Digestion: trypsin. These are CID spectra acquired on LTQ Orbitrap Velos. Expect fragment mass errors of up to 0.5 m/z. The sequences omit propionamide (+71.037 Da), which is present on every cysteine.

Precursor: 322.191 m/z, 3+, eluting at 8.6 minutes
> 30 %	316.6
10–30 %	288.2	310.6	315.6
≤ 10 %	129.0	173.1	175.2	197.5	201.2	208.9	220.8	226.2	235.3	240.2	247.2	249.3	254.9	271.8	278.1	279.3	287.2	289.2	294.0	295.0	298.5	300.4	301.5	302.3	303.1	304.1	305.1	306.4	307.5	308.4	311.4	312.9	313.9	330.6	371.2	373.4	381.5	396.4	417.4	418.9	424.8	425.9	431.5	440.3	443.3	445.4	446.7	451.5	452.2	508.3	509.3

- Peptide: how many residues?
  Number of residues: 8.

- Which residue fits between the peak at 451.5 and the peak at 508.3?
  The difference is 56.8, which corresponds to glycine (G), residue mass 57.0.

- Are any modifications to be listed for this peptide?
  None to report.

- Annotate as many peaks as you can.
  y1 +R	175.2
y2 +L	288.2
y3 +Y	451.5
y4 +G	508.3
y7^2 +KAE	418.9
prec-18^3	316.6
y4 iso1	509.3

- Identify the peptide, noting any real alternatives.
  KKAEGYLR [near certain, 98%]

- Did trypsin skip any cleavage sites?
  The peptide has 2, after K1 and K2.

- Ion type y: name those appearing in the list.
  y1, y2, y3, y4 and y7.

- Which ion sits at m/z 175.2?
  For m/z 175.2, the assignment is y1: the last residue (R), charge 1+.